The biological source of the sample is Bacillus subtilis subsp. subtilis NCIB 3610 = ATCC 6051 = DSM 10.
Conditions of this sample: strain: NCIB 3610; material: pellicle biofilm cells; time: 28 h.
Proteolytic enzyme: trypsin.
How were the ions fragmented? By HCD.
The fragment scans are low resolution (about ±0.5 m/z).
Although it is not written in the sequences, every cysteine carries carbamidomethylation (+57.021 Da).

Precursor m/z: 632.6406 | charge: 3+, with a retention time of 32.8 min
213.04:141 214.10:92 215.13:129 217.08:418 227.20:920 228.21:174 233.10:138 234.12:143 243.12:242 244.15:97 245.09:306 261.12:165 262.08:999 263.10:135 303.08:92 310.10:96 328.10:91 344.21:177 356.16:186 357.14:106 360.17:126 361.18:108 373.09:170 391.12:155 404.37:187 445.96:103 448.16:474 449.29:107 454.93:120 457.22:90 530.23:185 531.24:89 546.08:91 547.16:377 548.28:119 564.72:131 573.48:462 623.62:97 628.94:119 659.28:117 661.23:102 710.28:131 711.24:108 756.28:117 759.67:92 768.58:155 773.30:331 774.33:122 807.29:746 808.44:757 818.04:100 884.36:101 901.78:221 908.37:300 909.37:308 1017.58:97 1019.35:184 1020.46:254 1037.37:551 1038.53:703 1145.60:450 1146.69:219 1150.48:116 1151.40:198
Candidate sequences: {"FNVNM(ox)EPFQNENIRK": "99%"}
Modifications: oxidation on M5 | Monoisotopic mass: 1894.8996 Da | Precursor mass error: +0.2 ppm | Explained intensity: 28% | Bonds covered: 7 of 14 | Organism: Bacillus subtilis | Neutral mass: 1894.900 Da | Stretches of unproven order: F1-N2, N4-E6, P7-Q9, N12-I13, R14-K15
Ion assignments: [(262.08, "b2+"), (573.48, "y9++"), (1145.60, "y9+"), (773.30, "y6+"), (245.09, "b2-NH3+"), (1146.69, "y9+ isotope"), (530.23, "y4+"), (344.21, "b3-NH3+ or y8-H2O+++"), (768.58, "y12++"), (234.12, "a2+"), (774.33, "y6+ isotope"), (756.28, "y6-NH3+"), (659.28, "y5+"), (818.04, "y13++"), (303.08, "y2+"), (457.22, "b4-H2O+")]